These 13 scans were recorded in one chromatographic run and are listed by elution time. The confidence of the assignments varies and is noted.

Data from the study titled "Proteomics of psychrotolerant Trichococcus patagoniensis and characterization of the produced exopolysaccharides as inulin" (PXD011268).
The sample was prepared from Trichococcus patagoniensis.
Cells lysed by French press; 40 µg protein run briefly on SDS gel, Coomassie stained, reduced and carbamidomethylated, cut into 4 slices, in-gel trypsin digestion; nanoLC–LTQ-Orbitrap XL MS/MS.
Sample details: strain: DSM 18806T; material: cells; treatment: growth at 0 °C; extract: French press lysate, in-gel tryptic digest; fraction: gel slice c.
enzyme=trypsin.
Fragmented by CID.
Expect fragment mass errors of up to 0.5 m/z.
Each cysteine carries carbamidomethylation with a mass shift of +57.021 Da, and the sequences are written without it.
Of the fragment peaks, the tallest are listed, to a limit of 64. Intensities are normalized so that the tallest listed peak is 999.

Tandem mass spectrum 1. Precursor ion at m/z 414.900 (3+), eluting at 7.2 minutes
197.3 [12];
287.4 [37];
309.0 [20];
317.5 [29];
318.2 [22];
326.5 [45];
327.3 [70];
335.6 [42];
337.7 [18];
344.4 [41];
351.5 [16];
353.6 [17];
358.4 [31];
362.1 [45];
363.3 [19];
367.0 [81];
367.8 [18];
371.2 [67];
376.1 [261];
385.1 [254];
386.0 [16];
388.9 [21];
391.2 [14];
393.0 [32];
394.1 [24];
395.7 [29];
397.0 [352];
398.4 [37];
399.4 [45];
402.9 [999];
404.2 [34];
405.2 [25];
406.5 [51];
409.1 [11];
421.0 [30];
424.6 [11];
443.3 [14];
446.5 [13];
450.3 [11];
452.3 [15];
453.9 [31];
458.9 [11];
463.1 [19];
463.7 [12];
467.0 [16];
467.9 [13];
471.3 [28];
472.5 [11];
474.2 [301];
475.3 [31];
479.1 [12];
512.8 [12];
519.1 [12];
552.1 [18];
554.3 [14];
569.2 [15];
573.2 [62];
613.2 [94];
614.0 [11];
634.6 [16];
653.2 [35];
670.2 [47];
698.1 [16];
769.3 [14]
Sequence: QKAPGSTVAGQAK
P(correct): 90%
PTMs: none
Formula: C52H91N17O18
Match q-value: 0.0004
From protein: Phosphate acetyltransferase (C8U37_12332, A0A2T5IBR3)
Protein positions: 286-298
Organism: Trichococcus patagoniensis
Annotation: [(402.9, "y4+"), (474.2, "y5+"), (376.1, "b8-H2O++"), (385.1, "b8++ or y4-H2O+"), (573.2, "y6+"), (670.2, "b7+"), (335.6, "b7++"), (475.3, "y5+ M+1")]

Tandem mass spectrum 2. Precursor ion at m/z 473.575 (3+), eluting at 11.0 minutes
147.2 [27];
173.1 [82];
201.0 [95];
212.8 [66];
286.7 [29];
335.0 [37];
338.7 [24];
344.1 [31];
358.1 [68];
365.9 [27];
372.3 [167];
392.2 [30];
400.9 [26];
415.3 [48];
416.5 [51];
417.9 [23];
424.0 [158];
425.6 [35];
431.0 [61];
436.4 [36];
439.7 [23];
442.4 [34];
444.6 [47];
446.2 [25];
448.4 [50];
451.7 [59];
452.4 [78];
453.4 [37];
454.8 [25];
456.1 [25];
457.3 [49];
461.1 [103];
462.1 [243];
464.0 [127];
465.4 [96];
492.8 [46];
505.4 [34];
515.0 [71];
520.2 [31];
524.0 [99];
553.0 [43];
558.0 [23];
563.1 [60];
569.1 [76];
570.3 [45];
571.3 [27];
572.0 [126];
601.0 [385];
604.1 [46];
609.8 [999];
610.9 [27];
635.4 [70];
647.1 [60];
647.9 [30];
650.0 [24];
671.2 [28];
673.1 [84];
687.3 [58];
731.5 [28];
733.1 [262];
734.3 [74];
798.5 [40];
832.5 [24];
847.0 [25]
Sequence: SLNRM(+15.99)NDTVPGAK
P(correct): 99%
PTMs: oxidation on M5
Formula: C57H99N19O21S
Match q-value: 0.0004
From protein: Phosphate ABC transporter ATP-binding protein (PhoT family) (C8U37_106145, A0A2T5IMF4)
Protein positions: 66-78
Organism: Trichococcus patagoniensis
Annotation: [(609.8, "y11++"), (601.0, "b11++ or y11-H2O++"), (372.3, "y4+"), (424.0, "b7++"), (572.0, "y6+"), (524.0, "b9++"), (201.0, "b2+"), (173.1, "a2+"), (687.3, "y7+"), (344.1, "y7++"), (286.7, "y6++")]

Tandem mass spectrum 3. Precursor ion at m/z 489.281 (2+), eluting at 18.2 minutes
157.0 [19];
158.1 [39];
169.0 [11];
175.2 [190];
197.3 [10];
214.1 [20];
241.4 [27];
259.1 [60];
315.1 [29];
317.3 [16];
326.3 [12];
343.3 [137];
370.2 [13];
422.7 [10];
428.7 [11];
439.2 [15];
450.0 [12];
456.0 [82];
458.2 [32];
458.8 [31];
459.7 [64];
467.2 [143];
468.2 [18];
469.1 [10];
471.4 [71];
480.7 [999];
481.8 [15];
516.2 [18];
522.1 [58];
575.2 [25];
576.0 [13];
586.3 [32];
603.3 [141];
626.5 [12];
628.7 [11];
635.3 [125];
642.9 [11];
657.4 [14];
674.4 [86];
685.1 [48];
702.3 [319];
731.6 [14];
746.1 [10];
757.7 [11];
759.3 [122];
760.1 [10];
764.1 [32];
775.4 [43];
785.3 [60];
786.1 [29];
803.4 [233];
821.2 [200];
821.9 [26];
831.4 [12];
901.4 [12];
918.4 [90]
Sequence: RGEIFVTR
P(correct): 99%
PTMs: none
Formula: C43H72N14O12
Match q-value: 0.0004
From protein: GDP-mannose 4,6-dehydratase (gmd, A0A2T5IQ36)
Protein positions: 190-197
Organism: Trichococcus patagoniensis
Annotation: [(702.3, "b6+"), (803.4, "b7+"), (821.2, "y7+"), (175.2, "y1+"), (603.3, "b5+"), (635.3, "y5+"), (456.0, "b4+"), (259.1, "y2-NH3+"), (785.3, "b7-H2O+"), (522.1, "y4+"), (775.4, "a7+"), (158.1, "y1-NH3+"), (586.3, "b5-NH3+"), (315.1, "a3+"), (786.1, "b7-H2O+ M+1"), (575.2, "a5+"), (214.1, "b2+")]

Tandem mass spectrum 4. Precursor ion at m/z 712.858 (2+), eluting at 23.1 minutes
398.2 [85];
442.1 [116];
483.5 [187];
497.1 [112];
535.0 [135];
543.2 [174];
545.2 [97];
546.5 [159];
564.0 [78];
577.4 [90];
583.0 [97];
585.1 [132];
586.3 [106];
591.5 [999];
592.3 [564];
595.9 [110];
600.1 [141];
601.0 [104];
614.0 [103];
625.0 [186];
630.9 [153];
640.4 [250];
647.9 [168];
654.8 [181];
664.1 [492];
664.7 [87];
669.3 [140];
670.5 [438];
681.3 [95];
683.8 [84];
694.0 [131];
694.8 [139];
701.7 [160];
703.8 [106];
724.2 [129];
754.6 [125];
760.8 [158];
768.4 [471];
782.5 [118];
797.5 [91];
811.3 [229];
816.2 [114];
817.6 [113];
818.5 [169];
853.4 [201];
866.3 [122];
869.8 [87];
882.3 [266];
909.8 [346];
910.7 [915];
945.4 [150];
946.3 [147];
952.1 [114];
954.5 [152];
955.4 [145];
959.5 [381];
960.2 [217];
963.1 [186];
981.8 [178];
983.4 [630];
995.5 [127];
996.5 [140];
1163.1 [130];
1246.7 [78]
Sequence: AGVDVTAGYETVSR
P(correct): 90%
PTMs: none
Formula: C60H97N17O23
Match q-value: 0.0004
From protein: Phosphoribosylformylglycinamidine cyclo-ligase (purM, A0A2T5IIF6)
Protein positions: 8-21
Organism: Trichococcus patagoniensis
Annotation: [(983.4, "y9+"), (882.3, "y8+"), (811.3, "y7+"), (543.2, "b6+"), (945.4, "b10-H2O+"), (442.1, "b5+"), (816.2, "b9-H2O+"), (703.8, "parent-H2O++")]

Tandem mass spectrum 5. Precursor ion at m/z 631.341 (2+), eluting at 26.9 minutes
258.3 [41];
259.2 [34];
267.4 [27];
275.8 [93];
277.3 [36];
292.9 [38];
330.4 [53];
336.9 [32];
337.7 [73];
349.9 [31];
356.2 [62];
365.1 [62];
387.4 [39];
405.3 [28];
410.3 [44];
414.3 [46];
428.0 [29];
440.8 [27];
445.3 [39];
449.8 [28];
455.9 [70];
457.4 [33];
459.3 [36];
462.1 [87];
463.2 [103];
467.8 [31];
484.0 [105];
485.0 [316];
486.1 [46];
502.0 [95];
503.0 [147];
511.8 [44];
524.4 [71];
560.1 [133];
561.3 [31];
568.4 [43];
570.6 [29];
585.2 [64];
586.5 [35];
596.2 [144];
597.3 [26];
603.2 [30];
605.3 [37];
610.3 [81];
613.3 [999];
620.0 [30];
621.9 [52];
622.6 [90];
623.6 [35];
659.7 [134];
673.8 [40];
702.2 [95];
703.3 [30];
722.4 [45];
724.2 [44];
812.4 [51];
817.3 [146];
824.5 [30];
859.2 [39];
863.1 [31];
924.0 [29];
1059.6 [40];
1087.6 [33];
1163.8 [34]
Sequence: LRFGLDDGNVR
P(correct): 90%
PTMs: none
Formula: C54H88N18O17
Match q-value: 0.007
From protein: RNA polymerase sigma factor SigA (sigA, A0A2T5ILM1)
Protein positions: 326-336
Organism: Trichococcus patagoniensis
Annotation: [(817.3, "b7+"), (560.1, "y5+"), (702.2, "b6+"), (445.3, "y4+"), (1087.6, "b10+"), (561.3, "y5+ M+1"), (703.3, "b6+ M+1"), (428.0, "y4-NH3+")]

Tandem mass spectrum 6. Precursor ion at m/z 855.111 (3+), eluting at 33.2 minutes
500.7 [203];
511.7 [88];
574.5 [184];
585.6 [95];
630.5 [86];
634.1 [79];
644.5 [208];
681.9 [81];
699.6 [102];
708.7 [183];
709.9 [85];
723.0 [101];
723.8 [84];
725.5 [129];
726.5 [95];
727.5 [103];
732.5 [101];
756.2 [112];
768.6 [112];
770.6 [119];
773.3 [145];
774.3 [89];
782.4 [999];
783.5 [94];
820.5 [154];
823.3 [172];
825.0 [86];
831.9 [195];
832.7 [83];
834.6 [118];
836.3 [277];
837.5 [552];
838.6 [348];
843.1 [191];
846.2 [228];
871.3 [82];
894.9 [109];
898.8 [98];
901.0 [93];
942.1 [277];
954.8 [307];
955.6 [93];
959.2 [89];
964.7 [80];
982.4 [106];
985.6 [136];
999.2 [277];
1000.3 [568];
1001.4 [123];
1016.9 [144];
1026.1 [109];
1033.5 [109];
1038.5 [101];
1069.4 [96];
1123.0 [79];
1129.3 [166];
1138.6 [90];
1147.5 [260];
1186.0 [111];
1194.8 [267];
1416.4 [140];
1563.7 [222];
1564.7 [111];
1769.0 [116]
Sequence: AATGNKEDVITTSQFPGTTLDQIR
P(correct): 90%
PTMs: none
Formula: C109H179N31O40
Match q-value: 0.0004
From protein: Uncharacterized protein (C8U37_10199, A0A2T5IR23)
Protein positions: 192-215
Organism: Trichococcus patagoniensis
Annotation: [(782.4, "b15++"), (1000.3, "y9+"), (999.2, "b10+"), (1194.8, "b23++"), (1147.5, "y10+"), (846.2, "y7+"), (1563.7, "b15+"), (644.5, "b13++"), (500.7, "y9++ or b10++"), (708.7, "b14++"), (1129.3, "y10-H2O+ or b22-H2O++"), (773.3, "b15-H2O++"), (1016.9, "b20++"), (1416.4, "b14+"), (1001.4, "y9+ M+1"), (1186.0, "b23-H2O++"), (982.4, "y9-H2O+ or b10-NH3+"), (732.5, "y13++"), (901.0, "b18-H2O++"), (1138.6, "b22++"), (681.9, "y12++"), (1123.0, "y20-H2O++")]

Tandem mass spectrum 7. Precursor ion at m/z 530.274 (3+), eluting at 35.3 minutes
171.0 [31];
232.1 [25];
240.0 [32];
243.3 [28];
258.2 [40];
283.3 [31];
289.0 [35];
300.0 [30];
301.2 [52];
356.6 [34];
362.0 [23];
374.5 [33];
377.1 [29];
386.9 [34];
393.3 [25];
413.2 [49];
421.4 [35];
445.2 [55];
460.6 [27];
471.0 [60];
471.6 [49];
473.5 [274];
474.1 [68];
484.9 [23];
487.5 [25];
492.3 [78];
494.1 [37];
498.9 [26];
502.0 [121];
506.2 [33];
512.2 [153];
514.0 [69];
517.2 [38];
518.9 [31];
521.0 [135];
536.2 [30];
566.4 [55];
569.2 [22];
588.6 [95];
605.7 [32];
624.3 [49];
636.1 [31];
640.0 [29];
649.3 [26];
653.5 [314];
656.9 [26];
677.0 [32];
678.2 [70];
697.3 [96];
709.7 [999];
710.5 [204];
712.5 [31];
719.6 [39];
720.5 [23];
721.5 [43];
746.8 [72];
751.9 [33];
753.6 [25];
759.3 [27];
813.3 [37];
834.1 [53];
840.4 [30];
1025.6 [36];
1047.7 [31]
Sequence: AVIEEVEAEMAGKGR
P(correct): 99%
PTMs: none
Formula: C66H113N19O24S
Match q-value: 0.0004
From protein: Phosphoglucosamine mutase (glmM, A0A2T5INY0)
Protein positions: 395-409
Organism: Trichococcus patagoniensis
Annotation: [(709.7, "y13++"), (653.5, "y12++"), (473.5, "y13+++"), (588.6, "y11++"), (413.2, "b4+"), (1047.7, "y10+"), (171.0, "b2+"), (759.3, "y14++"), (232.1, "y2+")]

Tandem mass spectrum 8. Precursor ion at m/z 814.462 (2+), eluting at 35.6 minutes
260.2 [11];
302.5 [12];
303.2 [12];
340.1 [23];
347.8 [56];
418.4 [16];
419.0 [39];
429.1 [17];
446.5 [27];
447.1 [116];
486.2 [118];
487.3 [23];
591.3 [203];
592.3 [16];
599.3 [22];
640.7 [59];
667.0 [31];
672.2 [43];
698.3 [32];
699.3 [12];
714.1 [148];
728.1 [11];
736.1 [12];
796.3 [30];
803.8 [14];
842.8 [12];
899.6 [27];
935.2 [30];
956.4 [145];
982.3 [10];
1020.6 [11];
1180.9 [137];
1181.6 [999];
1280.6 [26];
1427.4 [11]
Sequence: TVFVPQPNVDSAILK
P(correct): 90%
PTMs: none
Formula: C75H122N18O22
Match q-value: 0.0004
From protein: Ribosomal RNA small subunit methyltransferase A (rsmA, A0A2T5IPB5)
Protein positions: 198-212
Organism: Trichococcus patagoniensis
Annotation: [(1181.6, "y11+"), (591.3, "y11++"), (714.1, "y13++"), (956.4, "y9+"), (447.1, "b4+"), (640.7, "y12++"), (672.2, "b6+"), (419.0, "a4+"), (1280.6, "y12+"), (429.1, "b4-H2O+")]

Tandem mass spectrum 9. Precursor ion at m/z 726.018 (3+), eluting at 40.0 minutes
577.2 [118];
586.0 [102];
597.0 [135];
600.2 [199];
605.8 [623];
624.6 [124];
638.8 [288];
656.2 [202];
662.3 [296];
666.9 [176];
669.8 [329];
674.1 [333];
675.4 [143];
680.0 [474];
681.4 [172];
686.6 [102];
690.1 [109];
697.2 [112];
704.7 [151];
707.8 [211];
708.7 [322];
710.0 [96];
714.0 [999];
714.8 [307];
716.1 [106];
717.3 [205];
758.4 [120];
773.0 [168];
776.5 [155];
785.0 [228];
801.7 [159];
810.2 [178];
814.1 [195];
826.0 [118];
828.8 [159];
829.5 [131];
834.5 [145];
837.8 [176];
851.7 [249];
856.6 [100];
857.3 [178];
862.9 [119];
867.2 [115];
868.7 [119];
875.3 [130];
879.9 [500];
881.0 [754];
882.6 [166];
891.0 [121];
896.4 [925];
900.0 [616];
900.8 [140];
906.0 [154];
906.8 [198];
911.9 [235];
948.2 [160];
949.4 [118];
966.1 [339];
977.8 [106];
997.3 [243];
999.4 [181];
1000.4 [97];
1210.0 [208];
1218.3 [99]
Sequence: TAEM(+15.99)FEIQPNVALM(+15.99)SFSTK
P(correct): 90%
PTMs: oxidation on M4 and oxidation on M14
Formula: C95H150N22O32S2
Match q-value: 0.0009
From protein: Phosphate acetyltransferase (C8U37_12332, A0A2T5IBR3)
Protein positions: 224-242
Organism: Trichococcus patagoniensis
Annotation: [(605.8, "y11++"), (669.8, "y12++"), (638.8, "b11++"), (999.4, "y9+"), (829.5, "y7+"), (716.1, "y6+"), (1000.4, "y9+ M+1")]

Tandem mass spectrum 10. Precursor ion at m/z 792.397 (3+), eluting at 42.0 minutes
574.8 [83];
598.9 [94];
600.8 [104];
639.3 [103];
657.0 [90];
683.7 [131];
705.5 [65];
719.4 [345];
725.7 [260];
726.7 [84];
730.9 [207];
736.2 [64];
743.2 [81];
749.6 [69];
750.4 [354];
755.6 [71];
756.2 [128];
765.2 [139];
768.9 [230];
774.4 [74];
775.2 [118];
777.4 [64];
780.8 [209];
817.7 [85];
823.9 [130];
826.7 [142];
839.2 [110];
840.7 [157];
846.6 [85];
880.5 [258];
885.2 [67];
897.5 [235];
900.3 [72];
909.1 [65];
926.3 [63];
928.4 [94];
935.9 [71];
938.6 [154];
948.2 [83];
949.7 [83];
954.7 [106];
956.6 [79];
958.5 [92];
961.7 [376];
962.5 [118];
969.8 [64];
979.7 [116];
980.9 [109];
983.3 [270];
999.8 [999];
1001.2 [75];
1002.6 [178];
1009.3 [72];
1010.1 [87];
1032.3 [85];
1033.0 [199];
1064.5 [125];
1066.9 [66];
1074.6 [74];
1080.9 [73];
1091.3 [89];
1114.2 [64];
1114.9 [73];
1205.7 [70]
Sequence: VM(+15.99)IVGM(+15.99)EKEVFAAVDNFTNTK
P(correct): 99%
PTMs: oxidation on M2 and oxidation on M6
Formula: C104H167N25O34S2
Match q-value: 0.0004
From protein: Exopolysaccharide biosynthesis polyprenyl glycosylphosphotransferase (C8U37_106172, A0A2T5IMJ7)
Protein positions: 141-161
Organism: Trichococcus patagoniensis
Annotation: [(719.4, "b13++"), (768.9, "b14++"), (938.6, "y8+"), (826.7, "b15++"), (1064.5, "b19++"), (574.8, "b10++"), (774.4, "b7-H2O+"), (1009.3, "y9+")]

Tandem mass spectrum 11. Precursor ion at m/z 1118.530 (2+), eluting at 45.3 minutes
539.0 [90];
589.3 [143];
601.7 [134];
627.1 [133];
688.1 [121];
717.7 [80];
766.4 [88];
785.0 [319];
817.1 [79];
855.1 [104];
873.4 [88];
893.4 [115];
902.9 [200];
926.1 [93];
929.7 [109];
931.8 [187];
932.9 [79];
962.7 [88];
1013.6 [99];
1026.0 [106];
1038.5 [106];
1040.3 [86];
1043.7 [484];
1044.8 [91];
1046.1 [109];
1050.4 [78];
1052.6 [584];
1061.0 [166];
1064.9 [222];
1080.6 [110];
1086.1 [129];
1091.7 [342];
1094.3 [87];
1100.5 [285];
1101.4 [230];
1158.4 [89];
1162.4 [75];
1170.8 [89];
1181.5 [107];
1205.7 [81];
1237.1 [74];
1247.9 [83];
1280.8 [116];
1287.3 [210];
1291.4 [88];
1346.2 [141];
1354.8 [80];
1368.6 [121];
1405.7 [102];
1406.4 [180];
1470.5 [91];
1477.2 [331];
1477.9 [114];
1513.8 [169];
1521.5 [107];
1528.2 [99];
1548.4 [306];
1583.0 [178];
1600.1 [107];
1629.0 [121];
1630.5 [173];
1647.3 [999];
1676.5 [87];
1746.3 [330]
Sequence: NIGEFDSSVLNDDAAVVDGDAI
P(correct): 90%
PTMs: none
Formula: C94H146N24O39
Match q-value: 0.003
From protein: L-cystine uptake protein TcyP (C8U37_104119, A0A2T5INS3)
Protein positions: 443-464
Organism: Trichococcus patagoniensis
Annotation: [(1647.3, "b16+"), (1477.2, "b14+"), (1746.3, "b17+"), (1548.4, "b15+"), (1287.3, "y13+"), (1406.4, "b13+"), (1630.5, "b16-NH3+"), (589.3, "y6+"), (688.1, "y7+"), (1158.4, "b11-H2O+"), (1291.4, "b12+")]

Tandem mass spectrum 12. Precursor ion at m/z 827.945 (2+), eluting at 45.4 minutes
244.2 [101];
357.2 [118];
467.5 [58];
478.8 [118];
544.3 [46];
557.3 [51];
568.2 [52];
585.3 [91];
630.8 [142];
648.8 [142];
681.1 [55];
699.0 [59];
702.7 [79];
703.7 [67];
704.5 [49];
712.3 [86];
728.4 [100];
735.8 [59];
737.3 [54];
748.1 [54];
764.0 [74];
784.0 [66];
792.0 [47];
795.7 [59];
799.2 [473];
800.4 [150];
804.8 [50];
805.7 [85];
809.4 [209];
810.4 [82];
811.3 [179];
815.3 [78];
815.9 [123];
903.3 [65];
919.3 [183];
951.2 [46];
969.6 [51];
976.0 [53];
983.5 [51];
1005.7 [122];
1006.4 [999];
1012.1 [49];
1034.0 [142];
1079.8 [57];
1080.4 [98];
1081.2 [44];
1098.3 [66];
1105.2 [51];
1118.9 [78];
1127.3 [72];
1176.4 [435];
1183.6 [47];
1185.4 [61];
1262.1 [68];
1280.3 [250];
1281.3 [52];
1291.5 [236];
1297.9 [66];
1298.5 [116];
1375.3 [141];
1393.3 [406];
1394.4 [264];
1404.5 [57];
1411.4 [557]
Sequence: YSLDGISNTFSIIPK
P(correct): 99%
PTMs: none
Formula: C76H119N17O24
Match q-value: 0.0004
From protein: Formate acetyltransferase (C8U37_10827, A0A2T5IKY9)
Protein positions: 646-660
Organism: Trichococcus patagoniensis
Annotation: [(1006.4, "y9+"), (1411.4, "b13+"), (1176.4, "y11+"), (1393.3, "b13-H2O+"), (1394.4, "b13-H2O+ M+1"), (1280.3, "b12-H2O+"), (1291.5, "y12+"), (919.3, "y8+"), (478.8, "b4+"), (357.2, "y3+"), (1298.5, "b12+"), (244.2, "y2+"), (1080.4, "b10-H2O+"), (702.7, "y13++"), (1098.3, "b10+"), (1185.4, "b11+"), (1404.5, "y13+"), (557.3, "y5+"), (951.2, "b9+"), (1081.2, "b10-NH3+")]

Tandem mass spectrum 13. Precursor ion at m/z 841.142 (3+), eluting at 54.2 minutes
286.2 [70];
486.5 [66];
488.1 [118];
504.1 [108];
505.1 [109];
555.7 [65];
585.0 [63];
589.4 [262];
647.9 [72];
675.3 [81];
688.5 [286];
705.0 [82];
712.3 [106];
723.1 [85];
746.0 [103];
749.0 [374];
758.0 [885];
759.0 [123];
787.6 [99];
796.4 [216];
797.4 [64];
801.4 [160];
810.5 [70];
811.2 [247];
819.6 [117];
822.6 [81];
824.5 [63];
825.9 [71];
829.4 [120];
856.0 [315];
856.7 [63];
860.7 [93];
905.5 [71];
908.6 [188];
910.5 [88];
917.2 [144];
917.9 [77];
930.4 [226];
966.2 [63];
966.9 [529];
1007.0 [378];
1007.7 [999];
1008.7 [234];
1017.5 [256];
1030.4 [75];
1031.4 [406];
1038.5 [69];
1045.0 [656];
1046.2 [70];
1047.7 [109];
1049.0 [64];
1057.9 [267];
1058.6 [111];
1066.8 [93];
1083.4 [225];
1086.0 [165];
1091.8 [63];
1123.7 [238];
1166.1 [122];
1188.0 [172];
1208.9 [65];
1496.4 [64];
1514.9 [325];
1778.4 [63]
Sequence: unknown